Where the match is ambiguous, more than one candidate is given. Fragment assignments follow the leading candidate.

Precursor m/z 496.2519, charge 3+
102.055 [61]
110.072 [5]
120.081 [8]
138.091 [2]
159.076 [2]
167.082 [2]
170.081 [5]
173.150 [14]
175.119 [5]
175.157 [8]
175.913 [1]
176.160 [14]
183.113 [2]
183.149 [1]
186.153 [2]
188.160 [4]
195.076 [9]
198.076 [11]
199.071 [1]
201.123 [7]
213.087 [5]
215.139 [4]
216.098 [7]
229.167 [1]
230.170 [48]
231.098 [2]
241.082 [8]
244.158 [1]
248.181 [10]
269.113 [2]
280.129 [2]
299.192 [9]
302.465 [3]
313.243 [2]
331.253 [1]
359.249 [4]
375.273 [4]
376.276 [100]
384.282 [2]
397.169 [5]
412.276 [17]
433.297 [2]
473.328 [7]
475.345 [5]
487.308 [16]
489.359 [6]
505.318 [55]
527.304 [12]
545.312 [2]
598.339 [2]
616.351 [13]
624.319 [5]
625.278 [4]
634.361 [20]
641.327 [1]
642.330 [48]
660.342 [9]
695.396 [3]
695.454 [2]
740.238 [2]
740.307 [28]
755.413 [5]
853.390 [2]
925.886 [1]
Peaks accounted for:
y1+ +K(tmt) 376.28
y2+ +E 505.32
y3+ +E 634.36
b1+ +(tmt)-S(ph) 397.17
b3+ +ID 625.28
b4+ +D 740.31
b5+ +L 853.39
y1-NH3+ 359.25
y2-H2O+ 487.31
y2-H2O++ 244.16
y3-H2O+ 616.35
b2-H3PO4+ 412.28
b3-H3PO4+ 527.30
b4-H3PO4+ 642.33
b5-H3PO4+ 755.41
imm. E 102.06
tag ion 230.17
First choice: (tmt)-S(ph)IDDLEEK(tmt) (prob. 0.99)
Chemical formula: C55[13C]8H106N11[15N]2O25P
Monoisotopic mass: 1485.7370 Da
Share of listed intensity explained: 67%
Measured neutral mass: 1485.734 Da
Order not shown by the fragments: I2-D3

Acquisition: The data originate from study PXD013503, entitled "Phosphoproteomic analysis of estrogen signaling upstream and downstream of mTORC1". The sample was taken from Homo sapiens. The sample: strain: MCF-7; material: cells; mixed conditions: estrogen; estrogen plus rapamycin. Measured on Q Exactive.